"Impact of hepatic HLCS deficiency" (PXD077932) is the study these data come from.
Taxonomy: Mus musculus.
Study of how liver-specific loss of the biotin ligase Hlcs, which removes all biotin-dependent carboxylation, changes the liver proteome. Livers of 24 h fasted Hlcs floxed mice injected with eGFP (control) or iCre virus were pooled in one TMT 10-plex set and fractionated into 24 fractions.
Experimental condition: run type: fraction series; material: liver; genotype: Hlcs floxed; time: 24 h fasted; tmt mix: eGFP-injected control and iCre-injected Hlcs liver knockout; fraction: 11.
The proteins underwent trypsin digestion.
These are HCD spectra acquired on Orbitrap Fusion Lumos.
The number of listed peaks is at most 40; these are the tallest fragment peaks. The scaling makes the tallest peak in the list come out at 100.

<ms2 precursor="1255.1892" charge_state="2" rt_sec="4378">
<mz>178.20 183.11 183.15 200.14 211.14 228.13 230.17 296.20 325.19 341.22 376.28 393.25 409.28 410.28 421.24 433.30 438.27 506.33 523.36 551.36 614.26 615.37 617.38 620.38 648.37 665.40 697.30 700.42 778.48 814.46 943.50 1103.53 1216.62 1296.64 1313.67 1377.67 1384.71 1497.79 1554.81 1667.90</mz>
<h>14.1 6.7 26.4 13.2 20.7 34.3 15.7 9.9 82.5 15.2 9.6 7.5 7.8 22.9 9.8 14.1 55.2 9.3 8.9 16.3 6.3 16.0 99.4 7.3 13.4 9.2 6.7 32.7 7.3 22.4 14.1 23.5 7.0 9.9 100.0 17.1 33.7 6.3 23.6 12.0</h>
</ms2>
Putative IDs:
  LNLPINIIGLAPLC[Carbamidomethyl]ENM[Oxidation]PSGK[TMT6plex] (confidence 98%)
Elemental formula: C108[13C]4H190N27[15N]O32S2
Monoisotopic mass: 2508.3647 Da
Precursor error: -0.3 ppm
Matched intensity: 84%
Cleavages seen: 10 of 20
Organism: Mus musculus
Measured neutral mass: 2508.364 Da
Order taken from the database: L1-N2, I8-A11, P12-M17, P18-S19
Assigned peaks: y10-CH4SO (1313.67), y4 (617.38), internal-NLP (325.19), b4 (438.27), b2 (228.13), y11-CH4SO (1384.71), y5-CH4SO (700.42), y13-CH4SO (1554.81), y8-CH4SO (1103.53), a4 (410.28), y6-CH4SO (814.46), y10 (1377.67), b5 (551.36), cleaved tag (230.17), b3 (341.22), y2 (433.30), y7-CH4SO (943.50), b6-NH3 (648.37), a2 (200.14), y14-CH4SO (1667.90), b4-NH3 (421.24), y1 (376.28), b6 (665.40), a5 (523.36), b7 (778.48), y9-CH4SO (1216.62), internal-PLC[Carbamidomethyl]EN (614.26), y12-CH4SO (1497.79)